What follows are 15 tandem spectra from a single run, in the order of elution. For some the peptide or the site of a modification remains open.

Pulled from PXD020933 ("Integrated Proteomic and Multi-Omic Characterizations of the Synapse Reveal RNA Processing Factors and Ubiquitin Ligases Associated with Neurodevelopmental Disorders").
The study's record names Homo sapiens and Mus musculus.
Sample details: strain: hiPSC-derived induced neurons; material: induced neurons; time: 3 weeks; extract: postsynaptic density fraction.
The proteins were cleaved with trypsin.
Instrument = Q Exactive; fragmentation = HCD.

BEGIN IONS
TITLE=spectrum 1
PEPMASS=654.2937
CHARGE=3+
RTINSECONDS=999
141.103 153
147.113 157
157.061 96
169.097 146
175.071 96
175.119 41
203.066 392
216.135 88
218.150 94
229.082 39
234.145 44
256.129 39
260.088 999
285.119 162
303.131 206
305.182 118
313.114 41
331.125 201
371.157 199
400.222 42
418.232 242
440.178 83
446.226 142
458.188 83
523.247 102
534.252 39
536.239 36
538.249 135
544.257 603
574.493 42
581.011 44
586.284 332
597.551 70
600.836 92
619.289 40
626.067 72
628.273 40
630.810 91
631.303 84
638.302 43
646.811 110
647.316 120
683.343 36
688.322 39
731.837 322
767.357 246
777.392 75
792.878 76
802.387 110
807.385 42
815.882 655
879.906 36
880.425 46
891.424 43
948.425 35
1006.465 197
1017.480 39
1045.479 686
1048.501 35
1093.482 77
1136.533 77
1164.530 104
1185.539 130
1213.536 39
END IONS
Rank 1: SDGAPASDSKPGS[Formyl]SEAAPSSK
ID confidence: 0.40
Alternative assignments: SDGAPASDSKPGSS[Formyl]EAAPSSK 0.40; SDGAPASDSKPGSSEAAPS[Formyl]SK 0.10
The site of the modification is ambiguous.
Peak identities for the first candidate:
* 141.10 = AP-CO internal
* 147.11 = y1
* 169.10 = AP internal
* 175.07 = a2
* 203.07 = b2
* 216.14 = y2-H2O
* 234.15 = y2
* 256.13 = PAS internal
* 260.09 = b3
* 303.13 = a4
* 313.11 = b4-H2O
* 331.13 = b4
* 371.16 = PASD internal
* 400.22 = y4-H2O
* 418.23 = y4
* 458.19 = PASDS internal
* 523.25 = y11 2+
* 586.28 = PASDSK internal
* 630.81 = y13 2+
* 688.32 = y14 2+
* 731.84 = y15 2+
* 767.36 = y16 2+
* 815.88 = y17 2+
* 879.91 = y19 2+
* 948.43 = y10
* 1045.48 = y11

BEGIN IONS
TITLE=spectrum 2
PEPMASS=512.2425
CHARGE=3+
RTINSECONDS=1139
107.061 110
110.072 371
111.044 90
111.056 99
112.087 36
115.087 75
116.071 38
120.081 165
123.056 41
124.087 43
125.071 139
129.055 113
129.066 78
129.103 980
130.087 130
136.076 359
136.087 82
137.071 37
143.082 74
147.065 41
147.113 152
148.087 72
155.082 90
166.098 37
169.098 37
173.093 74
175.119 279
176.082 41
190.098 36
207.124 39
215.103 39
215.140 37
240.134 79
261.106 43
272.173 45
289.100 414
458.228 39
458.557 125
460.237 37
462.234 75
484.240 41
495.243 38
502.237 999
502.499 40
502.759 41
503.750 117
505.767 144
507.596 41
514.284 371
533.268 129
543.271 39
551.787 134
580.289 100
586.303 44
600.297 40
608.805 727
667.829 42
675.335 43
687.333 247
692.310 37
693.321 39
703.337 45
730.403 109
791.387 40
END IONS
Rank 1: no reliable match

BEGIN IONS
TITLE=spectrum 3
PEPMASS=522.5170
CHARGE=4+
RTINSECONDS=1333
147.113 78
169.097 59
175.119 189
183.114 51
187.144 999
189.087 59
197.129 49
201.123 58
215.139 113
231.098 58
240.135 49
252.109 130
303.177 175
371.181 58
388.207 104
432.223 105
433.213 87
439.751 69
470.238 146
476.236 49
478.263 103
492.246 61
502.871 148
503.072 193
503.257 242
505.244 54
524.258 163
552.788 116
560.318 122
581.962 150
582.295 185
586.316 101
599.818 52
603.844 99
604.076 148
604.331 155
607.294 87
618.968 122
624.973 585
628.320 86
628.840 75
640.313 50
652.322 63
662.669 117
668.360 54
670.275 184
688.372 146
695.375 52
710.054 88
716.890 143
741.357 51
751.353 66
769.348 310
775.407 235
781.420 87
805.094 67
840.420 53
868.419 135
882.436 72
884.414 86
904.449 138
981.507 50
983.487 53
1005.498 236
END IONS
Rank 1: TIETRN[Ammonia-loss]GEVVTESQKEQR
ID confidence: 0.65
Alternative assignments: none close
Peak identities:
* 175.12 = y1
* 183.11 = VT-H2O internal
* 187.14 = a2
* 197.13 = b2-H2O
* 201.12 = VT internal
* 215.14 = b2
* 231.10 = ET internal
* 303.18 = y2
* 388.21 = y6 2+
* 432.22 = y3
* 492.25 = b9 2+
* 503.26 = y8 2+
* 552.79 = y9 2+
* 560.32 = y4
* 581.96 = y15 3+
* 582.30 = y15 3+ isotope
* 624.97 = y16 3+
* 662.67 = y17 3+
* 688.37 = y5
* 775.41 = y6
* 884.41 = b8
* 904.45 = y7
* 983.49 = b9
* 1005.50 = y8

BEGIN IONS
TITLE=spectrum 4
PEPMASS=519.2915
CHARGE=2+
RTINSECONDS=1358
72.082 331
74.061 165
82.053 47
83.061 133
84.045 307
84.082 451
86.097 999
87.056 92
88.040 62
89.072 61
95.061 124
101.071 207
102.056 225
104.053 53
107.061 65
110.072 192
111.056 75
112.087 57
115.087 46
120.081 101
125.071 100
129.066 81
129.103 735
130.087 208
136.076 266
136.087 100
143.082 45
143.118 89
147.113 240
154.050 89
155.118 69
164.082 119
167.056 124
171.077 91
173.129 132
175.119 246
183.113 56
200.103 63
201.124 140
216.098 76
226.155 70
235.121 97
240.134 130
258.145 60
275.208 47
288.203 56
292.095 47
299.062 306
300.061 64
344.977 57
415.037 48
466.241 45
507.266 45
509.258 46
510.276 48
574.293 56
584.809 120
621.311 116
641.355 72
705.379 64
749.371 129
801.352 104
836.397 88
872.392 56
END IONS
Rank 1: no confident match

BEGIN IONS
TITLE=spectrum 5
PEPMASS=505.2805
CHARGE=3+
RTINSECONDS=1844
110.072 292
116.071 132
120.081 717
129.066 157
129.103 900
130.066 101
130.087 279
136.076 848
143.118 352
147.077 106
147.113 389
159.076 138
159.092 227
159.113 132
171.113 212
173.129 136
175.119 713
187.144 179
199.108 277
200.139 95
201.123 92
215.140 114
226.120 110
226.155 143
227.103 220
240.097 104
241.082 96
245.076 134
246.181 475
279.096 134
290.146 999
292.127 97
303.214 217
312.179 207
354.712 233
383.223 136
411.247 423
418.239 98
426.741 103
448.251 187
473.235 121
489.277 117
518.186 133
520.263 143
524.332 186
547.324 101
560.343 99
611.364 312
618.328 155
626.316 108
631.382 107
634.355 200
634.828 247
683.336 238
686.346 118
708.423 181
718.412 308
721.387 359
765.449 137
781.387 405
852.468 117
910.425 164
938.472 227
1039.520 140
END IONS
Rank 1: [Delta:H(2)C(2)]-NLKEDGISAAKDVK
ID confidence: 0.80
Alternative assignments: none close
Peak identities:
* 129.10 = y1-H2O
* 130.09 = y1-NH3
* 147.11 = y1
* 226.16 = a2
* 246.18 = y2
* 560.34 = y5
* 626.32 = b5
* 631.38 = y6
* 634.83 = b12 2+
* 683.34 = b6
* 718.41 = y7

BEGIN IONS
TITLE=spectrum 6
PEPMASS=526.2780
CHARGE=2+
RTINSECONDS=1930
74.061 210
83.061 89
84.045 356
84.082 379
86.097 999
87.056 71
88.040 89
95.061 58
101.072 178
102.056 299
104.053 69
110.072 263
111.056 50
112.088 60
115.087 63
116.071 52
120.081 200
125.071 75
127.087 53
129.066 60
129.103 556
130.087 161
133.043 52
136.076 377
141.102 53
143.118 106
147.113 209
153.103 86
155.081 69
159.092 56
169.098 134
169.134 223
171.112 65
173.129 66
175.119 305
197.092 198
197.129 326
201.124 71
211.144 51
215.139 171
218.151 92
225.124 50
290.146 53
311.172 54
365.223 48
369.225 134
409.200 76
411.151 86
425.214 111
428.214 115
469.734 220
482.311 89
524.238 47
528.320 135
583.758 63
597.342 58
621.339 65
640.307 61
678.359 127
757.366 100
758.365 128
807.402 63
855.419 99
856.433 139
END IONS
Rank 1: [Delta:H(2)C(2)]-LGPDDPNVAK
ID confidence: 0.70
Alternative assignments: none close
Peak identities:
* 84.08 = imm(K-NH3)
* 86.10 = imm(L/I)
* 87.06 = imm(N)
* 88.04 = imm(D)
* 129.10 = y1-H2O
* 130.09 = y1-NH3
* 147.11 = y1
* 169.13 = a2
* 197.13 = b2
* 201.12 = y2-NH3
* 218.15 = y2
* 311.17 = PNV internal
* 409.20 = b4
* 428.21 = y8 2+
* 524.24 = b5
* 528.32 = y5
* 758.37 = y7
* 855.42 = y8

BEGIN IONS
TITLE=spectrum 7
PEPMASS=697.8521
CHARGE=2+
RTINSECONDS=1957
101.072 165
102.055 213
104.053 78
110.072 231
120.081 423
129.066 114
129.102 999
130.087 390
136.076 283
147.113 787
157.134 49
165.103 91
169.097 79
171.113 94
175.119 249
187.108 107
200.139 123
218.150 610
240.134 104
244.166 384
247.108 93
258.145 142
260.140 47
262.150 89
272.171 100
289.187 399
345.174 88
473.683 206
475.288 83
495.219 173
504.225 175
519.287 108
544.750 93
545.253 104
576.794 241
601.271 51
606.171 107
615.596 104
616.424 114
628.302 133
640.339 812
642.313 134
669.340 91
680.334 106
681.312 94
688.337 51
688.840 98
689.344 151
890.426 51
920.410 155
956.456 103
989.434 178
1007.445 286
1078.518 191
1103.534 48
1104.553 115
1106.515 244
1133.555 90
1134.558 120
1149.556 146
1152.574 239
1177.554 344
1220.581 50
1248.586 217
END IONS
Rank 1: DVRQ[Deamidated]QYESVAAK
ID confidence: 0.50
Alternative assignments: DVRQQ[Deamidated]YESVAAK 0.45
The site of the modification is ambiguous.
Peak identities for the first candidate:
* 101.07 = imm(Q)
* 102.06 = imm(E)
* 129.10 = y1-H2O
* 130.09 = y1-NH3
* 136.08 = imm(Y)
* 147.11 = y1
* 171.11 = VA internal
* 187.11 = a2
* 200.14 = y2-H2O
* 218.15 = y2
* 240.13 = SVA-H2O internal
* 258.15 = SVA internal
* 289.19 = y3
* 475.29 = y5
* 495.22 = b8-H2O 2+
* 504.23 = b8 2+
* 544.75 = b9-H2O 2+
* 545.25 = b9-H2O 2+ isotope
* 628.30 = b5
* 640.34 = y11 2+
* 688.84 = precursor-H2O 2+
* 689.34 = precursor-H2O 2+ isotope
* 920.41 = b7
* 989.43 = b8-H2O
* 1007.45 = b8
* 1078.52 = a9
* 1106.52 = b9
* 1149.56 = a10
* 1177.55 = b10
* 1248.59 = b11

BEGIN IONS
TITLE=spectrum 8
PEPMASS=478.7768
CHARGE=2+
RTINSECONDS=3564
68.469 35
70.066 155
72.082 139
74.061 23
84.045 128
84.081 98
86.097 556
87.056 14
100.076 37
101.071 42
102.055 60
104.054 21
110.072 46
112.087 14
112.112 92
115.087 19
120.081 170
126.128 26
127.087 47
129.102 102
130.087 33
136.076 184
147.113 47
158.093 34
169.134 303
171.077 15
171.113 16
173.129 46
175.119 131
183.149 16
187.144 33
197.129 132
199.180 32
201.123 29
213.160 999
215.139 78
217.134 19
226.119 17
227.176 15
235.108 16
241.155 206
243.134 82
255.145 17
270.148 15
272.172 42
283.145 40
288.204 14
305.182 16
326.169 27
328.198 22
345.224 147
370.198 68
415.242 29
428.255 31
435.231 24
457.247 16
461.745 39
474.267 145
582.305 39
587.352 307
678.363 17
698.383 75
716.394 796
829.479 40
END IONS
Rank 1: [Delta:H(2)C(2)]-TIEIEGLR
ID confidence: 0.85
Alternative assignments: none close
Monoisotopic mass: 955.5338 Da
Peak identities:
* 74.06 = imm(T)
* 84.05 = imm(E-H2O)
* 86.10 = imm(L/I)
* 100.08 = a1
* 102.06 = imm(E)
* 112.09 = imm(R-NH3)
* 158.09 = y1-NH3
* 171.11 = GL internal
* 175.12 = y1
* 213.16 = a2
* 215.14 = IE-CO internal
* 241.16 = b2
* 243.13 = IE internal
* 288.20 = y2
* 328.20 = y3-NH3
* 345.22 = y3
* 370.20 = b3
* 415.24 = y7 2+
* 474.27 = y4
* 587.35 = y5
* 698.38 = y6-H2O
* 716.39 = y6
* 829.48 = y7

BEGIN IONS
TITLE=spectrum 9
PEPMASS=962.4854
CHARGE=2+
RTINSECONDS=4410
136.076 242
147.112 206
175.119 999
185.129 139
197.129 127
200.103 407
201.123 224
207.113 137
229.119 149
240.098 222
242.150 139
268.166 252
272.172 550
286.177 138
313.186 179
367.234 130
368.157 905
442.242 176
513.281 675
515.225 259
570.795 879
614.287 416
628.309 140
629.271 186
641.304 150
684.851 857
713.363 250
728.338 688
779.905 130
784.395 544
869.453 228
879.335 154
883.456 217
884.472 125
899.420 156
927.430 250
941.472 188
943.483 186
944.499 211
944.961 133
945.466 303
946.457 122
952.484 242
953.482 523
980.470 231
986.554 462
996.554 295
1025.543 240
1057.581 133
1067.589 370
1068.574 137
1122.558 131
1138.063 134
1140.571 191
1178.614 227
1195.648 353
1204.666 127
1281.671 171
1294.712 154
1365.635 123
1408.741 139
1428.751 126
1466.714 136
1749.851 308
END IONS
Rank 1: AQLQDLN[Deamidated]DRFASFIER
ID confidence: 0.70
Alternative assignments: none close
Peak identities:
* 175.12 = y1
* 200.10 = b2
* 313.19 = b3
* 513.28 = y8 2+
* 570.80 = y9 2+
* 628.31 = y10 2+
* 684.85 = y11 2+
* 869.45 = y7
* 899.42 = b8
* 953.48 = precursor-H2O 2+
* 1749.85 = b15

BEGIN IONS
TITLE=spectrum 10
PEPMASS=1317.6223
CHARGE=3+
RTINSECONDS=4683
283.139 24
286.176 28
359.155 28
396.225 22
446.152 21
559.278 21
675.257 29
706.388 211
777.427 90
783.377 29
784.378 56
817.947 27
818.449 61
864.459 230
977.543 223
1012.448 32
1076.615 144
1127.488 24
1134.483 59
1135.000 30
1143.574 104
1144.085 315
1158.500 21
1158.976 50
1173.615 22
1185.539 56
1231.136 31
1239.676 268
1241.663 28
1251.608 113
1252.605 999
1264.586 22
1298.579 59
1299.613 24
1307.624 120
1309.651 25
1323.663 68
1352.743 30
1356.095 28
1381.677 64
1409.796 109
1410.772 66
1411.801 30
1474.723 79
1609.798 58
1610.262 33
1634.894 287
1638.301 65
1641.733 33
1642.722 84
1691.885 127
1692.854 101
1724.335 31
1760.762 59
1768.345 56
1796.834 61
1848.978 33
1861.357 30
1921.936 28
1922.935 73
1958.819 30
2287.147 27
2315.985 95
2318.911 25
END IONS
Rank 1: TQEGSGDGPSSSVDWNRPEDVDPQGIYVISAPSIYAR picked at isotope +1
ID confidence: 0.70
Alternative assignments: TQEGSGDGPSSSVDWN[Deamidated]RPEDVDPQGIYVISAPSIYAR 0.15
The extra dalton could be deamidation or an isotope peak.
Peak identities for the first candidate:
* 283.14 = PQG internal
* 359.16 = b3
* 396.23 = PQGI internal
* 675.26 = b7
* 706.39 = y6
* 777.43 = y7
* 817.95 = y15 2+
* 818.45 = y15 2+ isotope
* 864.46 = y8
* 977.54 = y9
* 1076.62 = y10
* 1158.50 = b22 2+
* 1173.62 = y21 2+
* 1239.68 = y11
* 1323.66 = y23 2+
* 1352.74 = y12
* 1356.10 = b26 2+
* 1409.80 = y13
* 1609.80 = y29 2+
* 1634.89 = y15
* 1638.30 = y30 2+
* 1724.34 = y32 2+
* 1760.76 = b17
* 1848.98 = y17
* 2315.99 = b22

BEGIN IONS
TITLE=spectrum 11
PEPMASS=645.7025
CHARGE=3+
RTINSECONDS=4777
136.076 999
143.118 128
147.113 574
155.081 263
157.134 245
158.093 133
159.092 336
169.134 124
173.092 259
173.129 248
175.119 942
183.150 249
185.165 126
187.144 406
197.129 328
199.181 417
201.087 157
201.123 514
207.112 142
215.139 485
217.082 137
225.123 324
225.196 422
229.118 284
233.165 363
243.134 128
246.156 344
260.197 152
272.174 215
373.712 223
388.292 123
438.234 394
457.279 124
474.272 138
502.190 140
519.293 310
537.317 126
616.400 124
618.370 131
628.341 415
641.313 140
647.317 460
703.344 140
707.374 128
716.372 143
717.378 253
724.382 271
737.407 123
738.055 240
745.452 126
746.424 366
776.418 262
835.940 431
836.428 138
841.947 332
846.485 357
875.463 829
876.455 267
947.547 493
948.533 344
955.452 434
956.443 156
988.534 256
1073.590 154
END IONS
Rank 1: [Delta:H(2)C(2)]-LLHEVQELTTEVEKIK
ID confidence: 0.55
Alternative assignments: none close
Peak identities:
* 147.11 = y1
* 225.20 = a2
* 260.20 = y2
* 373.71 = b6 2+
* 388.29 = y3
* 438.23 = b7 2+
* 474.27 = y8 2+
* 519.29 = b4
* 616.40 = y5
* 618.37 = b5
* 745.45 = y6
* 746.42 = b6
* 841.95 = y14 2+
* 846.49 = y7
* 875.46 = b7
* 947.55 = y8
* 988.53 = b8

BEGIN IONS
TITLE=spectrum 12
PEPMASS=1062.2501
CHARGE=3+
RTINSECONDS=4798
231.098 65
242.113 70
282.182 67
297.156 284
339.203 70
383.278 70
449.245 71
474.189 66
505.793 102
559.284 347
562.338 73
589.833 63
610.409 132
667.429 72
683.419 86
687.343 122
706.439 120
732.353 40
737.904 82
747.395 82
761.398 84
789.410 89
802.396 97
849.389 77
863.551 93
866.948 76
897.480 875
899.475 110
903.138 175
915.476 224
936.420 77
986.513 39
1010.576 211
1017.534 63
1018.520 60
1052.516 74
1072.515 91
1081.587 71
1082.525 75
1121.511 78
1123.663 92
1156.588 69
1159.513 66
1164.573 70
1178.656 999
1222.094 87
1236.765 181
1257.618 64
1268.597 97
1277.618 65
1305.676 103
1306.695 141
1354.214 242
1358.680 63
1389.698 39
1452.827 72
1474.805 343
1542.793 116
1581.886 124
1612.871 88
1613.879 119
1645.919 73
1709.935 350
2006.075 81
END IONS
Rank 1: RIINLGPVM[Oxidation]LISEEQPAQPALPIQPEGTR picked at isotope +1
ID confidence: 0.99
Alternative assignments: none close
Monoisotopic mass: 3182.7122 Da
Peak identities:
* 282.18 = PAL internal
* 297.16 = QPA internal
* 339.20 = PIQ internal
* 383.28 = b3
* 449.25 = y8 2+
* 505.79 = b9 2+
* 559.28 = y5
* 562.34 = b10 2+
* 589.83 = y11 2+
* 610.41 = b5
* 667.43 = b6
* 687.34 = y6
* 737.90 = y14 2+
* 863.55 = b8
* 897.48 = y8
* 1010.58 = b9
* 1081.59 = y10
* 1123.66 = b10
* 1178.66 = y11
* 1236.77 = b11
* 1306.70 = y12
* 1452.83 = b13
* 1474.81 = y14
* 1581.89 = b14
* 1709.94 = b15
* 2006.08 = b18

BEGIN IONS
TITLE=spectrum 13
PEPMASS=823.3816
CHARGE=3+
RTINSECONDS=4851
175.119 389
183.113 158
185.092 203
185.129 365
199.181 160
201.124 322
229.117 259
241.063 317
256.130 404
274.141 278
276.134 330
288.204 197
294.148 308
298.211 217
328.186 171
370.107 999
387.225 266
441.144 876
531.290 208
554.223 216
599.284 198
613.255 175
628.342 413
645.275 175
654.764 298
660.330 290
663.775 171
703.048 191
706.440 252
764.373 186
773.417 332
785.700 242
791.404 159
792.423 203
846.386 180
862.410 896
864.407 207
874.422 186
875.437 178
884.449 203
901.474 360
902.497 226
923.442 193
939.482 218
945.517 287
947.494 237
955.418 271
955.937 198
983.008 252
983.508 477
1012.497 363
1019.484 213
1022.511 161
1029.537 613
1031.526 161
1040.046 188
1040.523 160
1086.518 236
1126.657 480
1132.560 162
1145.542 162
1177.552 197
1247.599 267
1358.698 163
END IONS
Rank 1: [Formyl]-HNHDLSSYQDTIQQLENELR
ID confidence: 0.55
Alternative assignments: HNHDLS[Formyl]SYQDTIQQLENELR 0.10; HNHDLSS[Formyl]YQDTIQQLENELR 0.10
The site of the modification is ambiguous.
Peak identities for the first candidate:
* 175.12 = y1
* 288.20 = y2
* 531.29 = y4
* 613.26 = b10 2+
* 645.28 = b5
* 654.76 = b11-H2O 2+
* 660.33 = y5
* 663.78 = b11 2+
* 773.42 = y6
* 884.45 = y7-NH3
* 901.47 = y7
* 1029.54 = y8
* 1086.52 = y18-NH3 2+
* 1358.70 = y11

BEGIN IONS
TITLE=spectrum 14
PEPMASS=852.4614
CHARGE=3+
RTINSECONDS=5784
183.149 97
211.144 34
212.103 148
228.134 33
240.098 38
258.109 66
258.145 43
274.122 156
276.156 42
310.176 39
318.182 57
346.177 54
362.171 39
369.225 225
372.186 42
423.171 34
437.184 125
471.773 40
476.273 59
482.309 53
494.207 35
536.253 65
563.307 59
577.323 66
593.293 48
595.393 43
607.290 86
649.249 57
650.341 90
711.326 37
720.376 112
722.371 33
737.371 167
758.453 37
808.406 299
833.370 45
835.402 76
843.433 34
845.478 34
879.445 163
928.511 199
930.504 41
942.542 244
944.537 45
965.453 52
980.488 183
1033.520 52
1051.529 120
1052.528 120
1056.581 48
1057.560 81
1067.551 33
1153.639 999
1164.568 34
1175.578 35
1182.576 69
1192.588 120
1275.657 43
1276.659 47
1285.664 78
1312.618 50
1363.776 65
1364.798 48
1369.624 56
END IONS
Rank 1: FSTSGLS[Formyl]ISGLNPLPNPSYLLPPR
ID confidence: 0.15
Alternative assignments: FSTSGLSIS[Formyl]GLNPLPNPSYLLPPR 0.15
The site of the modification is ambiguous.
Peak identities for the first candidate:
* 258.15 = SGL internal
* 369.23 = y3
* 372.19 = SGLN internal
* 471.77 = y8 2+
* 482.31 = y4
* 577.32 = y10 2+
* 593.29 = b6
* 595.39 = y5
* 758.45 = y6
* 942.54 = y8
* 965.45 = b10
* 1056.58 = y9
* 1153.64 = y10
* 1192.59 = b12
* 1363.78 = y12

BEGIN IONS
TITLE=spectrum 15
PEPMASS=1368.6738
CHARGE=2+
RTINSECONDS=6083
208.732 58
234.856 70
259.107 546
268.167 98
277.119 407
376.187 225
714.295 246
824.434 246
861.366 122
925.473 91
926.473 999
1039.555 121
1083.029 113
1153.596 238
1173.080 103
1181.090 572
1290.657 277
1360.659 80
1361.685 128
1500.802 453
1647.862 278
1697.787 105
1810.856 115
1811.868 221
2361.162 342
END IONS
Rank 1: [Formyl]-SFIPVAEDSDFPIHNLPYGVFSTR
ID confidence: 0.20
Alternative assignments: S[Formyl]FIPVAEDSDFPIHNLPYGVFSTR 0.20
The site of the modification is ambiguous.
Peak identities for the first candidate:
* 268.17 = PVA internal
* 376.19 = b3
* 824.43 = y14 2+
* 925.47 = y16 2+
* 926.47 = y8
* 1039.56 = y9
* 1083.03 = y19 2+
* 1153.60 = y10
* 1181.09 = y21 2+
* 1290.66 = y11
* 1500.80 = y13
* 1647.86 = y14
* 1697.79 = b15
* 1810.86 = b16
* 1811.87 = b16 isotope
* 2361.16 = y21